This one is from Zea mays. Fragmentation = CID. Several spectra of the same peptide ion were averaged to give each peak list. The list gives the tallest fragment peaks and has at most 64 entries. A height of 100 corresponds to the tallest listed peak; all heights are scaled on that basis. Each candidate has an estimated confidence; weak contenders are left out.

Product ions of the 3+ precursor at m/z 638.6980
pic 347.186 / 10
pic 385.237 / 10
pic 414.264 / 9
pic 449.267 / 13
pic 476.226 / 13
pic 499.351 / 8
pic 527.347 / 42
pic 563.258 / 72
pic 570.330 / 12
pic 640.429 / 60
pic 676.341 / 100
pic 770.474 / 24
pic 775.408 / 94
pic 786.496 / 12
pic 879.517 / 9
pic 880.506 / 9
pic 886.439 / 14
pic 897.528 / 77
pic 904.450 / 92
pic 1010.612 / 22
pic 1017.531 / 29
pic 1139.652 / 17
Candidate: KLTALLEQLEVISEAEK (0.99)
PTMs: none; Formula: C85H148N20O29; Intensity explained: 95%; Bond coverage: 11 of 16; Residues whose order the peaks leave open: K1-A4, A15-K17
Fragment annotation:
347.186: y(3)
385.237: b(7)++
414.264: b(4)
449.267: b(8)++
476.226: y(4)
499.351: a(5)
527.347: b(5)
563.258: y(5)
570.330: b(10)++
640.429: b(6)
676.341: y(6)
775.408: y(7)
879.517: b(8)-H2O
880.506: b(8)-NH3
886.439: y(8)-H2O
897.528: b(8)
904.450: y(8)
1010.612: b(9)
1017.531: y(9)
1139.652: b(10)